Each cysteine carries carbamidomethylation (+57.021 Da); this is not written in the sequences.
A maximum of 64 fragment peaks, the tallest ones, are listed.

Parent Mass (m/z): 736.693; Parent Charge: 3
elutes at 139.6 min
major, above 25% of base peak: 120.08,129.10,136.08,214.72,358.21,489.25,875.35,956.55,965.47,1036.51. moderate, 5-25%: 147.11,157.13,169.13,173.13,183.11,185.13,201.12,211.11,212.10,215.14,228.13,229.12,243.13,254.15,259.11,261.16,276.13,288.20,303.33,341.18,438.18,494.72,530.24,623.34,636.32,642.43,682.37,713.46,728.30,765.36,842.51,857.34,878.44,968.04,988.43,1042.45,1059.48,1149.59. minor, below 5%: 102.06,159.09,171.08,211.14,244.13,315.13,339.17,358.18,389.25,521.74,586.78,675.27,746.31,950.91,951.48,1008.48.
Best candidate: EVQGM(+15.99)NAELALASLEFMPNK (0.99)
Formula: C95H154N24O32S2
Theoretical neutral mass: 2207.0602 Da
Bond coverage: 15 of 19
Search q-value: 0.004
Order not shown by the fragments: E1-V2, Q3-N6
Interpreted peaks:
* 102.06 = a1
* 120.08 = imm. F
* 129.10 = y1-H2O
* 147.11 = y1
* 157.13 = internal LA-CO
* 185.13 = internal LA
* 201.12 = a2
* 211.11 = b2-H2O
* 212.10 = internal PN
* 215.14 = internal EL-CO
* 228.13 = internal VQ
* 229.12 = b2
* 243.13 = internal EL
* 244.13 = y2-NH3
* 261.16 = y2
* 315.13 = internal NAE
* 339.17 = b3-H2O
* 341.18 = y3-NH3
* 358.21 = y3
* 489.25 = y4
* 636.32 = y5
* 675.27 = b6
* 728.30 = b7-H2O
* 746.31 = b7
* 765.36 = y6
* 857.34 = b8-H2O
* 875.35 = b8
* 878.44 = y7
* 965.47 = y8
* 988.43 = b9
* 1036.51 = y9
* 1042.45 = b10-NH3
* 1059.48 = b10
* 1149.59 = y10

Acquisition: Cleavage enzyme: trypsin.